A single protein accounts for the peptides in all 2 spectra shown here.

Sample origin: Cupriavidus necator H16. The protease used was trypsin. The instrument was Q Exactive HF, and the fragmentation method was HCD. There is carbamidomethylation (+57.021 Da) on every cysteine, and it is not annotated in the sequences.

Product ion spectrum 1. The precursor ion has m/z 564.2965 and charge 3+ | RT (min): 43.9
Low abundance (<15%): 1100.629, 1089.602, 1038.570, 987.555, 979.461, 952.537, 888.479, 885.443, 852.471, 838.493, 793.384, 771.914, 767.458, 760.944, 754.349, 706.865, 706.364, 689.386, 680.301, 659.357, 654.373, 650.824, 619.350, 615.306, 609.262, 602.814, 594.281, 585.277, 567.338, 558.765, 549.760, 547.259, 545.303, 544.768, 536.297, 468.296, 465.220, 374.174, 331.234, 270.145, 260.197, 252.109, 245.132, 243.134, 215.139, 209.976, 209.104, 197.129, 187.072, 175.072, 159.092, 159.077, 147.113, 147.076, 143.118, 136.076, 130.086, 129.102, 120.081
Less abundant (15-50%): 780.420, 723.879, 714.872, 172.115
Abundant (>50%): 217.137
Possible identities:
1. MIELDHNALWHALK [high, 99%]
Peak assignments: 129.102: y1-H2O, 130.086: y1-NH3, 147.113: y1, 159.092: immonium W, 209.104: int HA, 215.139: int IE-CO, 217.137: a2, 243.134: int IE, 245.132: b2, 252.109: int HN, 260.197: y2, 331.234: y3, 374.174: b3, 468.296: y4, 545.303: y9 2+, 602.814: y10 2+, 654.373: y5, 659.357: y11 2+, 714.872: y12-H2O 2+, 723.879: y12 2+, 767.458: y6, 771.914: y13-NH3 2+, 780.420: y13 2+, 838.493: y7, 952.537: y8, 1089.602: y9

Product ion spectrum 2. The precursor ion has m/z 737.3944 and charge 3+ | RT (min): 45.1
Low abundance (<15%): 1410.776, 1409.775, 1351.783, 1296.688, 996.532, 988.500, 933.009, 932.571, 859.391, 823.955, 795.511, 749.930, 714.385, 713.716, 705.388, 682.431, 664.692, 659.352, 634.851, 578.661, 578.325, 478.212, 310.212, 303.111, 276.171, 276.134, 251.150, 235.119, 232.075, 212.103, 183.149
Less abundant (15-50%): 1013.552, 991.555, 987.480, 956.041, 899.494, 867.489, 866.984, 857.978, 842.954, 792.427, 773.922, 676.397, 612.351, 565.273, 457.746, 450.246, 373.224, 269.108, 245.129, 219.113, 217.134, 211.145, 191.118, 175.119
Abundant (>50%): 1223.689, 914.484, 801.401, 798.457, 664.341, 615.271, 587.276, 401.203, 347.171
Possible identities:
1. AFQMHPFKPLVLHVDFQR [high, 99%]
Peak assignments: 175.119: y1, 183.149: int PL-CO, 191.118: a2, 211.145: int PL, 217.134: int PF-CO, 219.113: b2, 235.119: int HP, 245.129: int PF, 251.150: int LH, 269.108: int MH, 276.134: int FQ, 276.171: int FK, 310.212: int PLV, 347.171: b3, 373.224: int PFK, 401.203: y6 2+, 450.246: y3, 457.746: y7 2+, 478.212: b4, 565.273: y4, 587.276: a5, 612.351: y10 2+, 615.271: b5, 664.341: y5, 664.692: y16 3+, 676.397: y11 2+, 682.431: int PFKPLV, 705.388: b12 2+, 713.716: y17 3+, 749.930: y12 2+, 773.922: b13 2+, 798.457: y13 2+, 801.401: y6, 857.978: y14-H2O 2+, 859.391: b7, 866.984: y14 2+, 867.489: y14 2+ isotope, 914.484: y7, 987.480: b8, 996.532: y16 2+, 1013.552: y8, 1223.689: y10, 1296.688: b11, 1351.783: y11, 1409.775: b12, 1410.776: b12 isotope

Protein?
Large ribosomal subunit protein bL25 (rplY, Q0KEP9).

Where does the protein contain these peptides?
MIELDHNALWHALK (38-51), AFQMHPFKPLVLHVDFQR (75-92).

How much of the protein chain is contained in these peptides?
32 of its 205 residues (16%).